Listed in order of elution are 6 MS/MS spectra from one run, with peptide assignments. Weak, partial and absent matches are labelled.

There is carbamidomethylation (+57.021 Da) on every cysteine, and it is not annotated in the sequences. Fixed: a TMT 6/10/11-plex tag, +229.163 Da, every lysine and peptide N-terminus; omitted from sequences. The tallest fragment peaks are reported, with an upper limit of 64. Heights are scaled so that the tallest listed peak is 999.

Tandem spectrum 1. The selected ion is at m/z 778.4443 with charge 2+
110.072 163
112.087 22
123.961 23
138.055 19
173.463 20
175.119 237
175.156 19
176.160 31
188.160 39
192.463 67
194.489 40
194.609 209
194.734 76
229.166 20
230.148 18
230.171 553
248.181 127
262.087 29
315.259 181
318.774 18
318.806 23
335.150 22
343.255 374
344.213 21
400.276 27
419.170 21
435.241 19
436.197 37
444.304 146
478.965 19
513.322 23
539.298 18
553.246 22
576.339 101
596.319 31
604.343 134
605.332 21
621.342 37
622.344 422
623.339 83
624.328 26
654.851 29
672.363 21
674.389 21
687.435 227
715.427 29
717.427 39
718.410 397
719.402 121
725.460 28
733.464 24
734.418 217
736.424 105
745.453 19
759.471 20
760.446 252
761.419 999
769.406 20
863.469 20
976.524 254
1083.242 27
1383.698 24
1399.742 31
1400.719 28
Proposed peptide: unknown
Observed mass: 1554.874 Da

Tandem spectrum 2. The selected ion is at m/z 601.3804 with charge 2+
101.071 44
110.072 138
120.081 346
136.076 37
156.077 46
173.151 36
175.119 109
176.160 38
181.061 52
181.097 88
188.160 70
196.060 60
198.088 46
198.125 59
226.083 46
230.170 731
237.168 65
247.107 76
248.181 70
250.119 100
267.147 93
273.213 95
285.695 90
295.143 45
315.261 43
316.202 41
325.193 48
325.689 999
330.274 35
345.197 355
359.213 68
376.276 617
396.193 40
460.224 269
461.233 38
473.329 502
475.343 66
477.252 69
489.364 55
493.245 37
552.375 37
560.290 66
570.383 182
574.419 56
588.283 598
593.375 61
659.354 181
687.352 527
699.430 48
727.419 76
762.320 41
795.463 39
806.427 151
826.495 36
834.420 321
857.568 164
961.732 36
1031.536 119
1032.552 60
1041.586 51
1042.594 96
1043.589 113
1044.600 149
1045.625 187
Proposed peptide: EISPAVK (0.45)
Observed mass: 1200.746 Da
Peak assignments: y1 = 376.276, y2 = 475.343, b1 = 359.213, b5 = 727.419, b6 = 826.495, tag ion = 230.170

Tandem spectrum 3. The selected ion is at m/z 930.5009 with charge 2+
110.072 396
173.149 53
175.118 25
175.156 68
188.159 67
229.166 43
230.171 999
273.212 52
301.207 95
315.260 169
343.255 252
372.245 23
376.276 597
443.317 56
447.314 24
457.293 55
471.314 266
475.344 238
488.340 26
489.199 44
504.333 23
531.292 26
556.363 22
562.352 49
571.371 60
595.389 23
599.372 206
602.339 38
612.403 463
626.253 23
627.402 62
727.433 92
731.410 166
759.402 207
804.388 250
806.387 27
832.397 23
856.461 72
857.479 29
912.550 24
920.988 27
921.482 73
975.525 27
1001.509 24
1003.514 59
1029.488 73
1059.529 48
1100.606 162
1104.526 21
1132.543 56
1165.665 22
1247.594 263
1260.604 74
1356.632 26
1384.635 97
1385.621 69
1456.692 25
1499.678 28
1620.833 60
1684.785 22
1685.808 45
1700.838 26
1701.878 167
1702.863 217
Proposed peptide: unassigned
Observed mass: 1858.987 Da

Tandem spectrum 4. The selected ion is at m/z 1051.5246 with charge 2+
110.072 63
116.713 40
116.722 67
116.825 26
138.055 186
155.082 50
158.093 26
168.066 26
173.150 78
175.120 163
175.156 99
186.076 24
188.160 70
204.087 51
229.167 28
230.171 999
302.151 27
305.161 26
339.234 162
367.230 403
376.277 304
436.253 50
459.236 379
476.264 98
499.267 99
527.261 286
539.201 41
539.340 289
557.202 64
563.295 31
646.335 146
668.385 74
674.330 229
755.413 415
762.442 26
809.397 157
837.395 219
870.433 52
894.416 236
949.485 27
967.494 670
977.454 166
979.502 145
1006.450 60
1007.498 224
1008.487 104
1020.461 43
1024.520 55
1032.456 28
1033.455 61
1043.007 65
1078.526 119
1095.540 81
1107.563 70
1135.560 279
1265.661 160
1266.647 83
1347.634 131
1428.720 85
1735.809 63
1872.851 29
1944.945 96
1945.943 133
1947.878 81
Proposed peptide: HCFYGLQPDSEYK (0.99)
Theoretical neutral mass: 2101.0345 Da; Intensity explained: 70%; Protein match: Collagen alpha-1(XIV) chain (COL14A1, Q05707); Location: 972-984; Observed mass: 2101.035 Da
Peak assignments: y1 = 376.277, y2 = 539.340, y3 = 668.385, y4 = 755.413, y5 = 870.433, y6 = 967.494, y7 = 1095.540, y9 = 1265.661, y10 = 1428.720, y12 = 1735.809, b1 = 367.230, b2 = 527.261, b3 = 674.330, b4 = 837.395, b5 = 894.416, b6 = 1007.498, b7 = 1135.560, b9 = 1347.634, y6-H2O = 949.485, y7-NH3 = 1078.526, a1 = 339.234, a2 = 499.267, a3 = 646.335, a4 = 809.397, a6 = 979.502, a7 = 1107.563, precursor-NH3(2+) = 1043.007, immonium H = 110.072, tag ion = 230.171

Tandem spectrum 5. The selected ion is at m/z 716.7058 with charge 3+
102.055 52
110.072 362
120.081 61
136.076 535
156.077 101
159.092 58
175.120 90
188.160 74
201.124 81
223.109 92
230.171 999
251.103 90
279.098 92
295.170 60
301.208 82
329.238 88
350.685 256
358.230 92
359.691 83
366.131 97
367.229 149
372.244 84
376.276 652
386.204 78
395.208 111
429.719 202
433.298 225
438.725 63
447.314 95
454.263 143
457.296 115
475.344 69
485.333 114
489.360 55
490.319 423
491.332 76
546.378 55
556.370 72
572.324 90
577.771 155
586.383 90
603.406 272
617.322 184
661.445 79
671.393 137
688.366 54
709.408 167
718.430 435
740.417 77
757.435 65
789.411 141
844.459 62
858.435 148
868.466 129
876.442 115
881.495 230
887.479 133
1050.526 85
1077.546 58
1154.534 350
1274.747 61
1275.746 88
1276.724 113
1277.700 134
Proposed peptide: HSYTASYDIYDLNK (0.99)
Theoretical neutral mass: 2147.0941 Da; Intensity explained: 65%; Protein match: Dipeptidyl peptidase 4 (DPP4, P27487); Location: 126-139; Observed mass: 2147.096 Da
Peak assignments: y1 = 376.276, y2 = 490.319, y3 = 603.406, y4 = 718.430, y5 = 881.495, b1 = 367.229, b2 = 454.263, b3 = 617.322, b4(2+) = 359.691, b5 = 789.411, b5(2+) = 395.208, b6 = 876.442, b6(2+) = 438.725, b8 = 1154.534, b8(2+) = 577.771, b4-H2O(2+) = 350.685, b5-H2O(2+) = 386.204, b6-H2O = 858.435, b6-H2O(2+) = 429.719, int(SY-CO) = 223.109, int(SY) = 251.103, int(YD) = 279.098, int(SYD) = 366.131, immonium H = 110.072, immonium Y = 136.076, tag ion = 230.171

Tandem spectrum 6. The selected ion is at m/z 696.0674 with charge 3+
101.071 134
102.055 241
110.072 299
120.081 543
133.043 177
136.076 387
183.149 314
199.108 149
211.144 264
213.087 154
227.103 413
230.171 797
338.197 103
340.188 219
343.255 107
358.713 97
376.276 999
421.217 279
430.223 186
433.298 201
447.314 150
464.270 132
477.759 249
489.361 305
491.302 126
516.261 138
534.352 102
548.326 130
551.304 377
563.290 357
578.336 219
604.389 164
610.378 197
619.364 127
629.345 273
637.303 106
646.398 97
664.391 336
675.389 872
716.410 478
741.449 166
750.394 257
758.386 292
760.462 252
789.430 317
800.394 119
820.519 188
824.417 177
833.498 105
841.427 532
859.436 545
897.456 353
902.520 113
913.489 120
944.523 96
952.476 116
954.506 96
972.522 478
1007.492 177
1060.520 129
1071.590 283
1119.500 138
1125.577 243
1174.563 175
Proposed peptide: GDNLETLVLLNPSDK (0.99)
Theoretical neutral mass: 2085.1723 Da; Intensity explained: 40%; Protein match: Microtubule-associated protein 1S (MAP1S, Q66K74); Location: 82-96; Observed mass: 2085.180 Da
Peak assignments: y1 = 376.276, y2 = 491.302, y3 = 578.336, y4 = 675.389, y4(2+) = 338.197, y5 = 789.430, y6 = 902.520, b3 = 516.261, b4 = 629.345, b5 = 758.386, b6 = 859.436, b7 = 972.522, b8 = 1071.590, b6-H2O = 841.427, b7-H2O = 954.506, a7 = 944.523, immonium E = 102.055, tag ion = 230.171

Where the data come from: The specimen is from Homo sapiens. Quantitative proteomics comparing synovial tissue from rheumatoid arthritis and osteoarthritis patients undergoing joint replacement. Patient samples were pooled into three groups per disease, TMT-labelled, combined into one multiplex and fractionated by high pH reversed phase; each run is one fraction of the mixed sample. The sample: run type: fraction series; material: synovial tissue; mixed groups: rheumatoid arthritis pools and osteoarthritis pools; extract: high pH reversed-phase peptide fraction. The protein sample was treated with trypsin for digestion. Spectra were recorded on Q Exactive using HCD fragmentation.